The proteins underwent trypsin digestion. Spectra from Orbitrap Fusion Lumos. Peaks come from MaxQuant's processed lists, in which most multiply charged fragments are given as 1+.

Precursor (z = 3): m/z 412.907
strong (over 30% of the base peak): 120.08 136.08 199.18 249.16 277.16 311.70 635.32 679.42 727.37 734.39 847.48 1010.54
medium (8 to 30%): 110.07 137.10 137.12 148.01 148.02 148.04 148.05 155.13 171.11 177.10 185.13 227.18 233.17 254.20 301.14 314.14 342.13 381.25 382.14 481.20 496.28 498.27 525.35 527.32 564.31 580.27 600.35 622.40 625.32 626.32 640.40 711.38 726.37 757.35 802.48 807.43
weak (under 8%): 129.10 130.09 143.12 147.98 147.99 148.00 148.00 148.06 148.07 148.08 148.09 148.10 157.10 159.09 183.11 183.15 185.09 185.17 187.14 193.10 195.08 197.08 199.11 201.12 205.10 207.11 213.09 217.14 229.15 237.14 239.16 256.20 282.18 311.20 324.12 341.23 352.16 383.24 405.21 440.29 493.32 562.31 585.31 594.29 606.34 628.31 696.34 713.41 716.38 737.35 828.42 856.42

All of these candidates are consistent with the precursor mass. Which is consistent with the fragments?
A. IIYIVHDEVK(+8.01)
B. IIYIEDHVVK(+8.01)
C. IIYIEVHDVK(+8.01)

Answer: A

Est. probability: 0.99
Annotation: 110.07: imm H; 136.08: imm Y; 137.12: y1-H2O; 155.13: y1; 199.18: a2; 227.18: b2; 254.20: y2; 352.16: int(VHD); 382.14: int(HDE); 383.24: y3; 481.20: int(VHDE); 498.27: y4; 562.31: y9++; 635.32: y5; 716.38: y6-H2O; 734.39: y6; 847.48: y7; 1010.54: y8